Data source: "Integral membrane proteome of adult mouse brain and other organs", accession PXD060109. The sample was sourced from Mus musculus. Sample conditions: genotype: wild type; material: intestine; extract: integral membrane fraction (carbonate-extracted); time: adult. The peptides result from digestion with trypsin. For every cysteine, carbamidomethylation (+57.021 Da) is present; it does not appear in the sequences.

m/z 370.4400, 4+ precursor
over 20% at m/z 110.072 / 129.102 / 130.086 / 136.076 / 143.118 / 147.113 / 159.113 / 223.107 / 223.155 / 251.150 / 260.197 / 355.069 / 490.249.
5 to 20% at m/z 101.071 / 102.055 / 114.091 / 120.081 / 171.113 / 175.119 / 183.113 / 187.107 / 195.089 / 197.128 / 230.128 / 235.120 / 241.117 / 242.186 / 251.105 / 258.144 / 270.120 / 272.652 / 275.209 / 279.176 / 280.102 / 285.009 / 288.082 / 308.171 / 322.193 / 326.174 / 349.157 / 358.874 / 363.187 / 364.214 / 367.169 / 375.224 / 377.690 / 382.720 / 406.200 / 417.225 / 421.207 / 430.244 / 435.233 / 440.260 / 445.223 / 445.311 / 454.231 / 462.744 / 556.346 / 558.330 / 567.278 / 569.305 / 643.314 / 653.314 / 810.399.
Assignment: HLPSHPDKGFTDK - 99%
Mods: none
Chemical formula: C66H99N19O20
Calculated mass: 1477.7314 Da
Precursor error: -0.3 ppm
Share of listed intensity explained: 35%
Bonds covered: 7 of 12
Source protein: Long-chain fatty acid transport protein 4 (Slc27a4, Q91VE0)
Location: 228-240
Neutral mass: 1477.731 Da
Order not fixed by the main ion series: H1-L2, P3-S4, D7-K8, G9-F10, T11-D12
Assigned peaks: 147.113 (y1) | 363.187 (y3) | 567.278 (y5) | 810.399 (y7) | 454.231 (y8^2) | 251.150 (b2) | 435.233 (b4) | 129.102 (y1-H2O) | 130.086 (y1-NH3) | 445.223 (y8-H2O^2) | 417.225 (b4-H2O) | 326.174 (b6-H2O^2) | 223.155 (a2) | 110.072 (imm. H) | 120.081 (imm. F)